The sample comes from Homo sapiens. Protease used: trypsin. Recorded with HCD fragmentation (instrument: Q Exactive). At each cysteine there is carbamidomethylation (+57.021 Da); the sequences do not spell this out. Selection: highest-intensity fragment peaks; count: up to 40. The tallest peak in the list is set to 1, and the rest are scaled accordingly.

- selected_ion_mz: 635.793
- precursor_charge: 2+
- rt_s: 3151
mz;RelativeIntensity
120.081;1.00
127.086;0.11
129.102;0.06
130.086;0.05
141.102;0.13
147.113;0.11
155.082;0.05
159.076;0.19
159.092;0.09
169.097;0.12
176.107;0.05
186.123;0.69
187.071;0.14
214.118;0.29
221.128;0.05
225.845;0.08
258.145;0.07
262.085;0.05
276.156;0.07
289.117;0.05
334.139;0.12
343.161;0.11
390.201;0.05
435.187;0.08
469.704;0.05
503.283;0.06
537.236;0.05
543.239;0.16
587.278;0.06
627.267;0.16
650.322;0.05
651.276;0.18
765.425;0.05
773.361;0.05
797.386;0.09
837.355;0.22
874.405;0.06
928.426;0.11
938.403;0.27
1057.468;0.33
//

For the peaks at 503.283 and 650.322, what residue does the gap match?
For a gap of 147.039, the match is methionine (M) with oxidation, with residue mass 147.035.

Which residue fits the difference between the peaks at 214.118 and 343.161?
The residue matching the gap of 129.043 is glutamate (E), residue mass 129.043.

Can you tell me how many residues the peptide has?
10 amino acid residues.

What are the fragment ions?
147.11: y1 +K, 276.16: y2 +E, 503.28: y4 +NI, 650.32: y5 +M(+15.99), 797.39: y6 +F, 928.43: y7 +M, 1057.47: y8 +E, 214.12: b2 +NV, 343.16: b3 +E, 129.10: y1-18, 130.09: y1-17, 258.15: y2-18, 186.12: a2, 262.09: int. M(+15.99)N, 120.08: immonium F

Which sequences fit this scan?
NVEMFM(+15.99)NIEK 0.98
Likely also present: DAFTWNM(+15.99)NEK/2 at m/z 636.27, with 187.07: b2, 334.14: b3, 390.20: y3, 435.19: b4, 537.24: y4, 651.28: y5, 837.36: y6, 938.40: y7